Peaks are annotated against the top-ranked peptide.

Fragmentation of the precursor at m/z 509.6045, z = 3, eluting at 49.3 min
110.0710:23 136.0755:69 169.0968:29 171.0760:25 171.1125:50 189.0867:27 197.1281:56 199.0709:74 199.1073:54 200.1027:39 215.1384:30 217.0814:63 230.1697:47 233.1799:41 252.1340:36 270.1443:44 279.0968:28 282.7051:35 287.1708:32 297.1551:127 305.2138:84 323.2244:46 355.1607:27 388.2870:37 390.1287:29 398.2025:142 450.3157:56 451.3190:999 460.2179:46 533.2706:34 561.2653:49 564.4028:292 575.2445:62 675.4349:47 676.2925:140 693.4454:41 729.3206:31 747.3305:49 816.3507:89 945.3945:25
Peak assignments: y1 451.3190, y2 564.4028, y2^2 282.7051, y3 693.4454, b2 199.1073, b3 270.1443, b4 398.2025, b5 561.2653, b6 676.2925, b7 747.3305, y3-H2O 675.4349, b3-H2O 252.1340, b7-H2O 729.3206, b8-H2O 816.3507, b9-H2O 945.3945, a2 171.1125, a5 533.2706, int. PA 169.0968, int. SE-CO 189.0867, int. SE-H2O 199.0709, int. AQ 200.1027, int. SE 217.0814, int. YD 279.0968, int. PAQ 297.1551, int. PAQY 460.2179, int. PAQYD 575.2445, immonium Y 136.0755, cleaved tag 305.2138
Interpretation: TPAQYDASELK[TMTpro] 99%
Modifications: a TMTpro tag on K11
Theoretical neutral mass: 1525.7949 Da
Matched intensity: 86%
Cleavages seen: 9 of 10
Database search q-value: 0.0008
Stretches of unproven order: T1-P2

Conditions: The sample material stems from Homo sapiens. The proteins had been digested by trypsin. Acquired on Orbitrap Exploris 480 with HCD.